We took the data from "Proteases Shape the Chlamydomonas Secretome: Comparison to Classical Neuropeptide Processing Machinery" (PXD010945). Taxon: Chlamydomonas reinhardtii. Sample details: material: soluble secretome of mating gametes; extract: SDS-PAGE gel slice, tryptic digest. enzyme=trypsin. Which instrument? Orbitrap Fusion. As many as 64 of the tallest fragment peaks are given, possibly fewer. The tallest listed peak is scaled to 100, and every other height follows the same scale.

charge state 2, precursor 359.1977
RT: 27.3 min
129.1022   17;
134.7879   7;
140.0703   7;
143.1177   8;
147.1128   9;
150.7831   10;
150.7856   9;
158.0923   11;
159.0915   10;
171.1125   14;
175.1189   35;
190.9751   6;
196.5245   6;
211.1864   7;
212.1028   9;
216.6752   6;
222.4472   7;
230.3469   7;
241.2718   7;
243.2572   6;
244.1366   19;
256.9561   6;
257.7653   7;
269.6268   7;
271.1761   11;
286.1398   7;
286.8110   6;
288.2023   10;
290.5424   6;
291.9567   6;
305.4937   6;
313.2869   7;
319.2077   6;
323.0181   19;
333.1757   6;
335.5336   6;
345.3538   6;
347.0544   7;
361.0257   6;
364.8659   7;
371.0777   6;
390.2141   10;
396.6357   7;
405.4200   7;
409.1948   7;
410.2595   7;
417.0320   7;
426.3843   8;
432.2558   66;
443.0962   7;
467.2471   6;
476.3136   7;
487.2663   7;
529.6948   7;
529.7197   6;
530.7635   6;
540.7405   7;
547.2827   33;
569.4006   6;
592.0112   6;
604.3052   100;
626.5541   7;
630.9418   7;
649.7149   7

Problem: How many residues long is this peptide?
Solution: Number of residues: 7.

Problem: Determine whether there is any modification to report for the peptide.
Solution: None to report.

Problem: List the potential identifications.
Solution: LGDGSLR, almost certain, 98%

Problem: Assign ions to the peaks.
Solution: 175.1189 is y1, 288.2023 is y2, 432.2558 is y4, 547.2827 is y5, 604.3052 is y6, 171.1125 is b2, 286.1398 is b3, 158.0923 is y1-17, 271.1761 is y2-17, 143.1177 is a2

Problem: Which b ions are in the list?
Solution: b2 and b3.